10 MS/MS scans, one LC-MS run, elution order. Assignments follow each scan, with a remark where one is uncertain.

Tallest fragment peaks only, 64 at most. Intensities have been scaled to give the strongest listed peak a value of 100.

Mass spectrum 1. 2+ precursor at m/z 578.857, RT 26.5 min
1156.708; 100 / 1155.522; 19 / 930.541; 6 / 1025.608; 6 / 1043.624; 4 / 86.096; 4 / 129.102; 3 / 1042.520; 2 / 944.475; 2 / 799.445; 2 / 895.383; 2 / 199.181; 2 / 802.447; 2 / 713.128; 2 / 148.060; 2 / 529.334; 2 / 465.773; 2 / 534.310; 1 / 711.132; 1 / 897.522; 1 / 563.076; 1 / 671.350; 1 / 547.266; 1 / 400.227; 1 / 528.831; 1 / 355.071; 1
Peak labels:
802.447 → y6+
930.541 → y7+
465.773 → y7++
1043.624 → y8+
897.522 → b7+
1025.608 → b8+
199.181 → a2+
1156.708 → precursor+
86.096 → imm(L/I)
Sequence: LLKERQEKL
P(correct): 99%
Explained intensity: 73% | Source protein: Kinesin-like protein KIF20A (KIF20A, O95235) | Neutral mass: 1155.699 Da | Order not fixed by the main ion series: E4-E7

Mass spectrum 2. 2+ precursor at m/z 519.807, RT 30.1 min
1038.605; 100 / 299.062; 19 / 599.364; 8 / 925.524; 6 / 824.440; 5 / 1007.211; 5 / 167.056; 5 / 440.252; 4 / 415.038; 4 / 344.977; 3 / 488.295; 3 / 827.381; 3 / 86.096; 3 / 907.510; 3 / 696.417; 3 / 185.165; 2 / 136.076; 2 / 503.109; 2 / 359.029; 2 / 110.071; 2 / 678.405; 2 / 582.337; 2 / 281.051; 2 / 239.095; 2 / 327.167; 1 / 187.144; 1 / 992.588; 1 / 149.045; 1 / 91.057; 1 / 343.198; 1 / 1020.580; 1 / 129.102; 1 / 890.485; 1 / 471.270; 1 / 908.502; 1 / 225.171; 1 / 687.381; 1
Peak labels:
343.198 → y3+
440.252 → y4+
471.270 → b4+
599.364 → b5+
696.417 → b6+
907.510 → b8+
582.337 → b5-NH3+
678.405 → b6-H2O+
890.485 → b8-NH3+
1038.605 → precursor+
86.096 → imm(L/I)
Sequence: RLNSKPPNI
P(correct): 90%
Explained intensity: 62% | Source protein: Developmentally-regulated GTP-binding protein 1 (DRG1, Q9Y295) | Neutral mass: 1037.599 Da | Order not fixed by the main ion series: R1-S4, P7-N8

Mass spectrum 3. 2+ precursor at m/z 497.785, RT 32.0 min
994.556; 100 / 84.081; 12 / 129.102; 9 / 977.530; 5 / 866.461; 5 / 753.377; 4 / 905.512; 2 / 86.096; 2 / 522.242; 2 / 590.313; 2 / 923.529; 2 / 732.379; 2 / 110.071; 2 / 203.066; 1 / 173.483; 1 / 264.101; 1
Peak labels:
590.313 → y6+
753.377 → y7+
866.461 → y8+
905.512 → b8+
994.556 → precursor+
84.081 → imm(K-NH3)
86.096 → imm(L/I)
Sequence: KLYKGLSDA
P(correct): 80%
Other contenders: KLYSPTSKA (5%)
The evidence is split between these peptides.
Neutral mass: 993.555 Da

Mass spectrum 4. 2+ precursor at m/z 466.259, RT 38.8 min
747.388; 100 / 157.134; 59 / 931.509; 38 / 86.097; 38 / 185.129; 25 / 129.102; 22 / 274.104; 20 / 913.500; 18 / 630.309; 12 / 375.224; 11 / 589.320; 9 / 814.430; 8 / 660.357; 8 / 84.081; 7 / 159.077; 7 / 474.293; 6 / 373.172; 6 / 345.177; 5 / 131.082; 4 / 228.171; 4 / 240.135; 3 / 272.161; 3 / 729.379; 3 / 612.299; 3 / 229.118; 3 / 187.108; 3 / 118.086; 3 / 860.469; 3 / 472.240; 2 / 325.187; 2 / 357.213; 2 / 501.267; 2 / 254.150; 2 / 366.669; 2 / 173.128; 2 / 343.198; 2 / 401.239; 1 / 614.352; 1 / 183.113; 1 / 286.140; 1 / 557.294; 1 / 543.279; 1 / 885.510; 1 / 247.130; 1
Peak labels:
118.086 → y1+
247.130 → y2+
375.224 → y3+
474.293 → y4+
589.320 → y5+
660.357 → y6+
747.388 → y7+
860.469 → y8+
185.129 → b2+
272.161 → b3+
343.198 → b4+
557.294 → b6+
814.430 → b8+
229.118 → y2-H2O+
357.213 → y3-H2O+
729.379 → y7-H2O+
254.150 → b3-H2O+
325.187 → b4-H2O+
157.134 → a2+
931.509 → precursor+
131.082 → internal SA-CO
159.077 → internal SA
228.171 → internal VK
274.104 → internal SAD
286.140 → internal ADV
373.172 → internal SADV
472.240 → internal DVKE
84.081 → imm(K-NH3)
86.097 → imm(L/I)
Sequence: AISADVKEV
P(correct): 99%
Explained intensity: 83% | Source protein: Calmodulin-lysine N-methyltransferase (CAMKMT, Q7Z624) | Neutral mass: 930.503 Da | Order not fixed by the main ion series: none

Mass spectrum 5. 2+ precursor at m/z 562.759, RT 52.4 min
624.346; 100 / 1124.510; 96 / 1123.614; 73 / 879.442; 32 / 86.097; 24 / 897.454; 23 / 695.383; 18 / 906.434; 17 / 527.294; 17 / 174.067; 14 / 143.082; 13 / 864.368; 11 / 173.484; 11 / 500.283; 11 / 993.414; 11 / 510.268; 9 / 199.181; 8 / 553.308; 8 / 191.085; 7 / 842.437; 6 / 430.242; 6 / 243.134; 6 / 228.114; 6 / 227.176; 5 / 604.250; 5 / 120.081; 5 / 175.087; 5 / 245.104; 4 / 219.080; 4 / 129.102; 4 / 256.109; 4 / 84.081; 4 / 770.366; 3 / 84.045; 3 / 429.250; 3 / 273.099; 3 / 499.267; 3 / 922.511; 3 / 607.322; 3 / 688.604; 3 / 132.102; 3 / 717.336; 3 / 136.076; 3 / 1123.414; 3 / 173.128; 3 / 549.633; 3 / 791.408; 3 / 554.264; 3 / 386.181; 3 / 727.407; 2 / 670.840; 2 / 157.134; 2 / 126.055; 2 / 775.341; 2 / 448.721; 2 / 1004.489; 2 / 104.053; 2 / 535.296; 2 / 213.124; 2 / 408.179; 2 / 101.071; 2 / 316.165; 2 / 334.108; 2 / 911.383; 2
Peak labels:
132.102 → y1+
408.179 → y3+
791.408 → y6+
906.434 → y7+
219.080 → b2+
334.108 → b3+
604.250 → b5+
717.336 → b6+
864.368 → b7+
993.414 → b8+
243.134 → y2-H2O+
727.407 → y6-CH4SO+
842.437 → y7-CH4SO+
191.085 → a2+
1124.510 → precursor+
84.045 → imm(E-H2O)
86.097 → imm(L/I)
104.053 → imm(M)
Sequence: SMDNRLM[Oxidation]EL
P(correct): 99%
Explained intensity: 32% | Source protein: eIF5-mimic protein 2 (BZW1, Q7L1Q6) | Neutral mass: 1123.503 Da | Order not fixed by the main ion series: S1-M2, N4-R5

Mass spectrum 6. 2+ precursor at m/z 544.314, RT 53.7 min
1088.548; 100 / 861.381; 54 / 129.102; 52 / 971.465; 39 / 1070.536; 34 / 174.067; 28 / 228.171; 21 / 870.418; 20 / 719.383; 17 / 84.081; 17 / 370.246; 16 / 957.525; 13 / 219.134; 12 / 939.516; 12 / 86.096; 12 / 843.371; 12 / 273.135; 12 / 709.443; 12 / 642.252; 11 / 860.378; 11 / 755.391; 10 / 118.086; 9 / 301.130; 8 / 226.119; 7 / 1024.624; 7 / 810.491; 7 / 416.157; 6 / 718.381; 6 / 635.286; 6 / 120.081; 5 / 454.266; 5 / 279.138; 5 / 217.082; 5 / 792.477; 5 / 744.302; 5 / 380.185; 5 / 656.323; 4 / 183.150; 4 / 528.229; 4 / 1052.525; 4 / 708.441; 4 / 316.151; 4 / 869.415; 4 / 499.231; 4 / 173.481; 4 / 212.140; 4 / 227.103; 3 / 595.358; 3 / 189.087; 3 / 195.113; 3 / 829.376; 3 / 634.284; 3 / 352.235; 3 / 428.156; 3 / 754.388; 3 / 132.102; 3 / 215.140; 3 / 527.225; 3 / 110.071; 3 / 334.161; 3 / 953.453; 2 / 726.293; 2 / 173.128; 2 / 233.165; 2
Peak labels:
132.102 → y1+
279.138 → y2+
380.185 → y3+
718.381 → y6+
370.246 → b3+
595.358 → b5+
708.441 → b6+
215.140 → y2-CH4SO+
352.235 → b3-H2O+
84.081 → imm(K-NH3)
86.096 → imm(L/I)
Sequence: KLQPQITM[Oxidation]I
P(correct): 90%
Explained intensity: 11% | Source protein: Eukaryotic translation initiation factor 4 gamma 2 (EIF4G2, P78344) | Neutral mass: 1086.613 Da | Order not fixed by the main ion series: K1-Q3, P4-Q5

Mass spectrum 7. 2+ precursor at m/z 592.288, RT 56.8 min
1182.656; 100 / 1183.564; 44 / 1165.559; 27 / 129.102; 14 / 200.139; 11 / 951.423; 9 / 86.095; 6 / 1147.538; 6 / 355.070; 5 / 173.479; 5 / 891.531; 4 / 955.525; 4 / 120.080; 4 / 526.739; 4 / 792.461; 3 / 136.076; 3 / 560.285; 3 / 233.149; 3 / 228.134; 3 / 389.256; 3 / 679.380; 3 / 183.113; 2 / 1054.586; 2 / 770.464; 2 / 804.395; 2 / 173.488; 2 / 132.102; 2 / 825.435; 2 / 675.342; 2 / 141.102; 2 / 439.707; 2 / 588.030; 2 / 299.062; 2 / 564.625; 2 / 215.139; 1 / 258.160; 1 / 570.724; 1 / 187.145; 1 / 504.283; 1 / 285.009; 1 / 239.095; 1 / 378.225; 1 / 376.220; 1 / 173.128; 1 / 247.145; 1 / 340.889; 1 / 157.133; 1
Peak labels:
132.102 → y1+
233.149 → y2+
389.256 → b3+
504.283 → b4+
675.342 → b6+
804.395 → b7+
951.423 → b8+
526.739 → b9++
215.139 → y2-H2O+
258.160 → b2-H2O+
560.285 → precursor-CH4SO++
1183.564 → precursor+
86.095 → imm(L/I)
120.080 → imm(F)
Sequence: KFLDGNEM[Oxidation]TL
P(correct): 90%
Explained intensity: 28% | Source protein: Chloride intracellular channel protein 4 (CLIC4, Q9Y696) | Neutral mass: 1182.561 Da | Order not fixed by the main ion series: K1-L3, G5-N6
Likely co-fragmented peptide: KYVIYIERV/2 at m/z 591.85, with y5+ 679.380, y6+ 792.461, y7+ 891.531, y8+ 1054.586

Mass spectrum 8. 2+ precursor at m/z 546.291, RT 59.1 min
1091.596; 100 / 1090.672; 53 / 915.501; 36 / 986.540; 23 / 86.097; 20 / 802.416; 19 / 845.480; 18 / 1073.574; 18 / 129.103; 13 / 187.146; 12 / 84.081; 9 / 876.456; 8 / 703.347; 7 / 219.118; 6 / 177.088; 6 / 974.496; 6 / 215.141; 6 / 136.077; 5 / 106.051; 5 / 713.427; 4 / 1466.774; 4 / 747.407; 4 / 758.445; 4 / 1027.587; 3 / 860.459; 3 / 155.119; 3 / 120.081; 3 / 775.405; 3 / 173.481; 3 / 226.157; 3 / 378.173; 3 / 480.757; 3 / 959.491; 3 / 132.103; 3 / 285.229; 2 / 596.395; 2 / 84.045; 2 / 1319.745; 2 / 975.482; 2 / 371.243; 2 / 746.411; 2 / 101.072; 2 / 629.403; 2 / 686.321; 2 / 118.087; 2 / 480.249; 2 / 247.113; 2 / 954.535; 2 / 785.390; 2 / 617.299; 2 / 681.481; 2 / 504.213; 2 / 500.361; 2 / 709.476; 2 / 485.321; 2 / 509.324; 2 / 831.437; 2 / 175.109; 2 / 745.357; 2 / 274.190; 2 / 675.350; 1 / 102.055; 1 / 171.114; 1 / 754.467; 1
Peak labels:
118.087 → y1+
274.190 → y2+
500.361 → y4+
629.403 → y5+
758.445 → y6+
845.480 → y7+
247.113 → b2+
974.496 → b8+
219.118 → a2+
84.045 → imm(E-H2O)
86.097 → imm(L/I)
102.055 → imm(E)
Sequence: M[Oxidation]VSEELIRV
P(correct): 90%
Explained intensity: 14% | Source protein: Serine/threonine-protein kinase mTOR (MTOR, P42345) | Neutral mass: 1090.567 Da | Order not fixed by the main ion series: M1-V2

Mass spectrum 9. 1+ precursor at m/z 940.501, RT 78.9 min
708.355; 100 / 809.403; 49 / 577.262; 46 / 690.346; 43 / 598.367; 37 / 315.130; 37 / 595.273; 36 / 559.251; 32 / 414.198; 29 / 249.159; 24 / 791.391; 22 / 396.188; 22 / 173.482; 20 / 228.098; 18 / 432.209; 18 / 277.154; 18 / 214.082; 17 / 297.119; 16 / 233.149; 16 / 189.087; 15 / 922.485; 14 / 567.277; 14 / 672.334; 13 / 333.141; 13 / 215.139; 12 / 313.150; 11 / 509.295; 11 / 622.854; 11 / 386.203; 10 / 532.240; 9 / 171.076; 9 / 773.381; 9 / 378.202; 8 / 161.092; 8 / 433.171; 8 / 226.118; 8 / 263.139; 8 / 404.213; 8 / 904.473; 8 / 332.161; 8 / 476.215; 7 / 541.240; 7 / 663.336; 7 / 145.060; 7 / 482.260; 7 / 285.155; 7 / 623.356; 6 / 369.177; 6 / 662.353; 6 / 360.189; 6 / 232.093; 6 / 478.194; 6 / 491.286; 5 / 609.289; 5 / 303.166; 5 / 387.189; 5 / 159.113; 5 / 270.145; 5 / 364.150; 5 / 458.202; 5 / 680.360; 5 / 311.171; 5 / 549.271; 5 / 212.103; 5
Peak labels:
233.149 → y2+
509.295 → y4+
189.087 → b2+
333.141 → b4+
432.209 → b5+
595.273 → b6+
708.355 → b7+
809.403 → b8+
215.139 → y2-H2O+
491.286 → y4-H2O+
315.130 → b4-H2O+
414.198 → b5-H2O+
577.262 → b6-H2O+
690.346 → b7-H2O+
791.391 → b8-H2O+
161.092 → a2+
404.213 → a5+
567.277 → a6+
680.360 → a7+
922.485 → precursor-H2O+
145.060 → internal SG
214.082 → internal SGS-H2O
232.093 → internal SGS
249.159 → internal YI-CO
263.139 → internal VY
277.154 → internal YI
360.189 → internal YIT-H2O
378.202 → internal YIT
Sequence: TSGSVYITL
P(correct): 99%
Explained intensity: 62% | Source protein: Signal recognition particle 14 kDa protein (SRP14, P37108) | Neutral mass: 939.494 Da | Order not fixed by the main ion series: T1-S2, G3-S4

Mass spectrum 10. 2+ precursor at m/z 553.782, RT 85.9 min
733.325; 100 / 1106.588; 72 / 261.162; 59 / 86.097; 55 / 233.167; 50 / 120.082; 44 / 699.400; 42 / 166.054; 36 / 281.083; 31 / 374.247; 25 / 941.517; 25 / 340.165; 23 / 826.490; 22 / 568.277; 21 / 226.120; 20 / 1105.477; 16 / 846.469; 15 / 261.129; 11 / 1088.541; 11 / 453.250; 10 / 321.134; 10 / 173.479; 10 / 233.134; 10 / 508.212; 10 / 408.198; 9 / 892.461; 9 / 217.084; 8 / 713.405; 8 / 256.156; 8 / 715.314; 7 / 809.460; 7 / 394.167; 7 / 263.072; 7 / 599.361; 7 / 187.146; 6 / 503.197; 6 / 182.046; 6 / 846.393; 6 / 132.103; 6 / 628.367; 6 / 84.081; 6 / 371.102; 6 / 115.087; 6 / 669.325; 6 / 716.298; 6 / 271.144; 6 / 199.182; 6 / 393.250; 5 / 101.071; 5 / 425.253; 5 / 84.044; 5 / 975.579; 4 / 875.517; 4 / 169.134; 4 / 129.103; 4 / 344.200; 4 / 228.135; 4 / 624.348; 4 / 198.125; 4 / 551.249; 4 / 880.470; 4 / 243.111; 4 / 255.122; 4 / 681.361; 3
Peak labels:
166.054 → y1+
281.083 → y2+
394.167 → y3+
508.212 → y4+
733.325 → y6+
261.162 → b2+
374.247 → b3+
599.361 → b5+
713.405 → b6+
826.490 → b7+
941.517 → b8+
217.084 → y2-CH4SO+
263.072 → y2-H2O+
669.325 → y6-CH4SO+
715.314 → y6-H2O+
716.298 → y6-NH3+
809.460 → b7-NH3+
233.167 → a2+
198.125 → internal PQ-CO
226.120 → internal PQ
228.135 → internal NL
243.111 → internal QN
340.165 → internal PQN
453.250 → internal LPQN
568.277 → internal PQNLD
84.044 → imm(Q-NH3)
86.097 → imm(L/I)
101.071 → imm(Q)
120.082 → imm(F)
Sequence: FLLPQNLDM[Oxidation]
P(correct): 99%
Explained intensity: 65% | Source protein: MutS protein homolog 5 (MSH5, O43196) | Neutral mass: 1105.549 Da | Order not fixed by the main ion series: F1-L2, P4-Q5

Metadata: Source organism: Homo sapiens. Sample conditions: run type: fraction series; strain: SK-N-MC expressing HLA-A*02:01; material: cells; health: Ewing sarcoma; treatment: untreated; extract: HLA class I peptides (bb7.2 immunoprecipitation); fraction: 3. Proteolytic digestion was not part of the sample preparation. The mass spectrometer used for acquisition was Orbitrap Fusion.